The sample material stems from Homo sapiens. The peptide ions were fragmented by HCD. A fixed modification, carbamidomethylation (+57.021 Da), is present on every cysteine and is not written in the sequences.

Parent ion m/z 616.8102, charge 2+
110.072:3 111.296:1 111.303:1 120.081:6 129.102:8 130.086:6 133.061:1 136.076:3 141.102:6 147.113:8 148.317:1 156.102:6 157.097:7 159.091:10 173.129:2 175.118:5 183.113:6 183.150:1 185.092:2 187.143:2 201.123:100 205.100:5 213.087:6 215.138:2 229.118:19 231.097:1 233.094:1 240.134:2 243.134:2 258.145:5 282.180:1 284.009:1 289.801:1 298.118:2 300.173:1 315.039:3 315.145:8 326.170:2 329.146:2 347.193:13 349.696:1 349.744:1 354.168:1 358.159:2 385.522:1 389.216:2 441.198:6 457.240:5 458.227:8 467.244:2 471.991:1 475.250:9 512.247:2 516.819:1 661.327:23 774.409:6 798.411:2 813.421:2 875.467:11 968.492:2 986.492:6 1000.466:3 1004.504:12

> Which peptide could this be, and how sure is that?
DIETLWQAEK
Estimated probability: 99%

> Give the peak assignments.
  147.113 y1
  347.193 y3
  475.250 y4
  661.327 y5
  774.409 y6
  875.467 y7
  1004.504 y8
  229.118 b2
  358.159 b3
  129.102 y1-H2O
  130.086 y1-NH3
  258.145 y2-H2O
  457.240 y4-H2O
  458.227 y4-NH3
  986.492 y8-H2O
  441.198 b4-H2O
  201.123 a2
  187.143 TL-CO internal
  213.087 ET-H2O internal
  215.138 TL internal
  231.097 ET internal
  243.134 IE internal
  300.173 LW internal
  315.145 WQ internal
  329.146 QAE internal
  159.091 imm. W

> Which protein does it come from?
Peroxisome proliferator-activated receptor delta (PPARD, Q03181), residues 215 to 224.

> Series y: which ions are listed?
y1, y3, y4, y5, y6, y7 and y8.

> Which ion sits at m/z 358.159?
The ion b3 accounts for m/z 358.159: the first 3 residues (DIE), charge 1+.

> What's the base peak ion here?
The m/z 201.123 peak is a2, meaning the first 2 residues (DI), charge 1+, minus CO.